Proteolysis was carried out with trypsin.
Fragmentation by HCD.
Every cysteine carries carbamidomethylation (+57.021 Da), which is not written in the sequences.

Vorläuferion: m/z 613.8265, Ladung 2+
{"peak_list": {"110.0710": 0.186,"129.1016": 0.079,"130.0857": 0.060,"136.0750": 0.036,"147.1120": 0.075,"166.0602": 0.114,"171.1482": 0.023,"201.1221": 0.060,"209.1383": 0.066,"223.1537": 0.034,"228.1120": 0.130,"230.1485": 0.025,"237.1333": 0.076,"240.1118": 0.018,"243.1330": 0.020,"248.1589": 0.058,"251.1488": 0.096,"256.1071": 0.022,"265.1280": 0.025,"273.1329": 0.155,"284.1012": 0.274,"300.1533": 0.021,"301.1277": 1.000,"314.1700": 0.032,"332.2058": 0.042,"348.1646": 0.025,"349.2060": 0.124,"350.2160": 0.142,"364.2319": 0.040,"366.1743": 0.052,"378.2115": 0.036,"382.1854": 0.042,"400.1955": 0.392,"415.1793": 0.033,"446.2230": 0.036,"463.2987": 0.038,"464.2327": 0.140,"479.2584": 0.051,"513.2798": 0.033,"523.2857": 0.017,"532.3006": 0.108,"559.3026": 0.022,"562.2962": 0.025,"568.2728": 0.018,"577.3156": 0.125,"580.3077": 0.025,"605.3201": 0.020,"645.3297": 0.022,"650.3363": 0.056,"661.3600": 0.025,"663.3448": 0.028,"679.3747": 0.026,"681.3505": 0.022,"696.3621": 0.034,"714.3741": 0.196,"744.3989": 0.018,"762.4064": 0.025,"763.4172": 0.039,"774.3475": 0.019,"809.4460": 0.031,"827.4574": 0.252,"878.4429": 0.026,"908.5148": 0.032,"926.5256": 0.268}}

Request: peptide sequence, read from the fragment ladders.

Precursor m/z 613.8265 at 2+ works out to 1225.638 Da neutral mass.

y-ion series, C-terminus onward, starting at 19.018 (water plus a proton):
y1 147.1120: +128.0942 = K
y2 248.1589: +101.0469 = T
y3 349.2060: +101.0471 = T
y4 464.2327: +115.0267 = tentatively D
y5 577.3156: +113.0829 = L/I
y6 714.3741: +137.0585 = H
y7 827.4574: +113.0833 = L/I
y8 926.5256: +99.0682 = V
Whole peptide (MH+) minus the last y ion: 300.12 = possibly H + Y, or N + W

b series from the N-terminal end, starting value H+ (1.007):
b2 301.1277: +300.1204 = possibly H + Y, or N + W
b3 400.1955: +99.0678 = V
b4 513.2798: +113.0843 = L/I
b5 650.3363: +137.0565 = H
b6 763.4172: +113.0809 = L/I
b7 878.4429: +115.0257 = tentatively D
End of the b ladder to MH+ - H2O: 330.19 = an unread stretch

So far the sequence reads <gap 300.1204>VLHL<gap 115.0257>TTK, with masses in place of the unread parts. Leu and Ile weigh the same, so both are written L.

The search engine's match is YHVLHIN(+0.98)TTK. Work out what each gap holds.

- YH: calculated 300.122, observed 300.1204
- N(+0.98): calculated 115.027, observed 115.0257
Its calculated mass is 1225.646 Da, and the precursor gives 1225.638.

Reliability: high
Peak assignments: y1 +K 147.1120, y2 +T 248.1589, y3 +T 349.2060, y4 +N(+0.98) 464.2327, y5 +I 577.3156, y6 +H 714.3741, y7 +L 827.4574, y8 +V 926.5256, y9²⁺ +H 532.3006, b2 +YH 301.1277, b3 +V 400.1955, b4 +L 513.2798, b5 +H 650.3363, b6 +I 763.4172, b7 +N(+0.98) 878.4429, y1-H2O 129.1016, y1-NH3 130.0857, y2-H2O 230.1485, y4-H2O 446.2230, y5-H2O 559.3026, y6-H2O 696.3621, y7-H2O 809.4460, y8-H2O 908.5148, y9-H2O²⁺ 523.2857, b3-H2O 382.1854, a2 273.1329, int(HV-CO) 209.1383, int(LH-CO) 223.1537, int(HV) 237.1333, int(LH) 251.1488, int(HVL) 350.2160, int(LHI) 364.2319, int(HIN(+0.98)) 366.1743, int(VLHI) 463.2987, int(LHIN(+0.98)) 479.2584, immonium H 110.0710, immonium Y 136.0750